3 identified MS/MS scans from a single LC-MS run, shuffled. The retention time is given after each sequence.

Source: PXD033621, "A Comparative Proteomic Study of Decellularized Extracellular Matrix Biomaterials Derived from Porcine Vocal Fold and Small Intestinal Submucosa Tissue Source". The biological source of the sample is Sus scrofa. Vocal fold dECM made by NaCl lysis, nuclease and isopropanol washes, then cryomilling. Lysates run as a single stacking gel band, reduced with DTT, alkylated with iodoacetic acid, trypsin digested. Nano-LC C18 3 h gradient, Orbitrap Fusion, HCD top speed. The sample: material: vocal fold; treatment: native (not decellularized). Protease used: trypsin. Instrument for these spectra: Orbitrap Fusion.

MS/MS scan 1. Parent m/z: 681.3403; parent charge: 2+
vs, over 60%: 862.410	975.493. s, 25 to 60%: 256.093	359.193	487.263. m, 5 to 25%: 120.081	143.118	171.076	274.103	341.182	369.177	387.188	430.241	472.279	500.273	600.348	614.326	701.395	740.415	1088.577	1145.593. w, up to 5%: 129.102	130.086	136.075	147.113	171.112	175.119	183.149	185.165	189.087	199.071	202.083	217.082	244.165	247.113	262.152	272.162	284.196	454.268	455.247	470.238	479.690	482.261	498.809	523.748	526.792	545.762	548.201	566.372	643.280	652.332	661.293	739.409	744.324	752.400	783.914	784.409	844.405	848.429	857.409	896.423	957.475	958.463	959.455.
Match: N(deam)TGIIC(cm)TIGPASR 0.99
Labelled peaks:
143.12	GI-28 internal
171.11	GI internal
175.12	y1
189.09	a2
199.07	b2-18
217.08	b2
256.09	b3-18
262.15	y2
272.16	TGI internal
274.10	b3
284.20	GII internal
359.19	a4
369.18	b4-18
387.19	b4
430.24	y4
470.24	y5-17
472.28	a5
482.26	b5-18
487.26	y5
500.27	b5
600.35	y6
643.28	b6-18
661.29	b6
701.40	y7
744.32	b7-18
844.41	y8-18
857.41	b8-18
862.41	y8
957.48	y9-18
958.46	y9-17
975.49	y9
1088.58	y10
1145.59	y11
Recorded at 74.5 min

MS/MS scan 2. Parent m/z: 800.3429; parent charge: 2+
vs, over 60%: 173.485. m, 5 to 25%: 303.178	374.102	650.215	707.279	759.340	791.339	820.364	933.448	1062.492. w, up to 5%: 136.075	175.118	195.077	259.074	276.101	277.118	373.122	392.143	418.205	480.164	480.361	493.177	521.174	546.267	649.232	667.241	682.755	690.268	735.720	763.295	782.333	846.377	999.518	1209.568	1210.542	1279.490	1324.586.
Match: QM(ox)DFELLC(cm)QN(deam)GAR 0.99
Labelled peaks:
175.12	y1
259.07	b2-17
276.10	b2
277.12	FE internal
303.18	y3
373.12	b3-18
374.10	b3-17
392.14	DFE internal
418.21	y4
521.17	b4-17
546.27	y5
649.23	b5-18
650.22	b5-17
667.24	b5
707.28	y6
763.30	b6-17
791.34	precursor-18^2
820.36	y7
933.45	y8
1062.49	y9
1209.57	y10
1279.49	b10-18
1324.59	y11
Recorded at 73.8 min

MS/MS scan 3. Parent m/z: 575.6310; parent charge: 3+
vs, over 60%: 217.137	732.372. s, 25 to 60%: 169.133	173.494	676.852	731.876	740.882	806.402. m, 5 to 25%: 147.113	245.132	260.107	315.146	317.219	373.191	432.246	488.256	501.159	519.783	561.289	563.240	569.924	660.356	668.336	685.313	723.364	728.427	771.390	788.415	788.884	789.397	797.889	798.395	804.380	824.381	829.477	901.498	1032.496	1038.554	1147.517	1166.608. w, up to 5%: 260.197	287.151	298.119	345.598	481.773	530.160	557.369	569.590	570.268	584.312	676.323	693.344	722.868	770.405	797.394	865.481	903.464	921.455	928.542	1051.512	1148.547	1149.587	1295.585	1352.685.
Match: IMQWQHLQVEN(deam)GLK 0.99
Labelled peaks:
147.11	y1
217.14	a2
245.13	b2
260.11	MQ internal
260.20	y2
287.15	QW-28 internal
315.15	QW internal
317.22	y3
373.19	b3
432.25	y4
519.78	y9^2
561.29	y5
660.36	y6
668.34	y11-17^2
676.85	y11^2
731.88	y12-18^2
732.37	y12-17^2
740.88	y12^2
770.41	y7-18
771.39	y7-17
788.42	y7
797.39	y13-18^2
797.89	y13-17^2
798.40	y13-17^2+i
806.40	y13^2
824.38	b6
901.50	y8
1038.55	y9
1149.59	y10-17
1166.61	y10
1352.69	y11
Recorded at 68.6 min